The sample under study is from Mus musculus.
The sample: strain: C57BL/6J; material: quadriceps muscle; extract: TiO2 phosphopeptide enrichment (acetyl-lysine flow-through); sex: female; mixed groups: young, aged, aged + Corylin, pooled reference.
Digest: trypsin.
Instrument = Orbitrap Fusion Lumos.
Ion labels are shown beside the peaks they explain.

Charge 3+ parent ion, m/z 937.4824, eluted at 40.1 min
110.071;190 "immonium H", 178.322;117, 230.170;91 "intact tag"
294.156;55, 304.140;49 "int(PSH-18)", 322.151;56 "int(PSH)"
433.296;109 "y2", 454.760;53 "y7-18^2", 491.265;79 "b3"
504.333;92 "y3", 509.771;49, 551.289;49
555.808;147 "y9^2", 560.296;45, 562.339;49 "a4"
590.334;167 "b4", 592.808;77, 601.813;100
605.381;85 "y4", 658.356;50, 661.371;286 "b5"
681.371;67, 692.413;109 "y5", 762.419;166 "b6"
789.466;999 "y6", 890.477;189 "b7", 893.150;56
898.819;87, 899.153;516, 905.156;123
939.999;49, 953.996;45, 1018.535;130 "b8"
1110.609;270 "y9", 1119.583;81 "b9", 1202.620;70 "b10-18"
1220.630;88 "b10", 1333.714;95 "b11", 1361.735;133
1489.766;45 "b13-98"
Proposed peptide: (+229.16)-SSSVATQQTTLS(+79.97)SIPSHPSTAGK(+229.16)
Assignment confidence: 50%
Also possible: (+229.16)-SSSVATQQTTLSS(+79.97)IPSHPSTAGK(+229.16), probability 45%; (+229.16)-SSSVATQQTT(+79.97)LSSIPSHPSTAGK(+229.16), probability 5%
The doubt is over which residue is modified.